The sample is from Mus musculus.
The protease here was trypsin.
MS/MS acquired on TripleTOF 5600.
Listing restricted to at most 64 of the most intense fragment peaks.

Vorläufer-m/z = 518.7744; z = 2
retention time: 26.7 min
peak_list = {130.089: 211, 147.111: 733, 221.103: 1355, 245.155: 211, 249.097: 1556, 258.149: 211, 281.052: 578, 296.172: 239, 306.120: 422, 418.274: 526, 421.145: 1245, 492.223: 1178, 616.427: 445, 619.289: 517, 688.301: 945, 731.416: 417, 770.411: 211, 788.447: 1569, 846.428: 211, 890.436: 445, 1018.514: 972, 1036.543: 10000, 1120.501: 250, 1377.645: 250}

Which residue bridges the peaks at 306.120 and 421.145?
The peaks are 115.025 apart, matching aspartate (D) with residue mass 115.027.

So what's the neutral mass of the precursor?
1035.534 Da = 2 × (m/z − 1.00728).

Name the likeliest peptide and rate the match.
[Gln->pyro-Glu]-QHGDVVSAIK, very high, 99%

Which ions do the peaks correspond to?
147.111 (y1 +K), 418.274 (y4 +SAI), 731.416 (y7 +DVV), 788.447 (y8 +G), 249.097 (b2 +[Gln->pyro-Glu]-QH), 306.120 (b3 +G), 421.145 (b4 +D), 619.289 (b6 +VV), 890.436 (b9 +SAI), 688.301 (b7-18), 221.103 (a2), 1036.543 (precursor)

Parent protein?
Na(+)/H(+) exchange regulatory cofactor NHE-RF1 (Nherf1, P70441), residues 206 to 215.

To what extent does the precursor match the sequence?
Compared with the calculated m/z (518.7747), the error amounts to -0.6 ppm.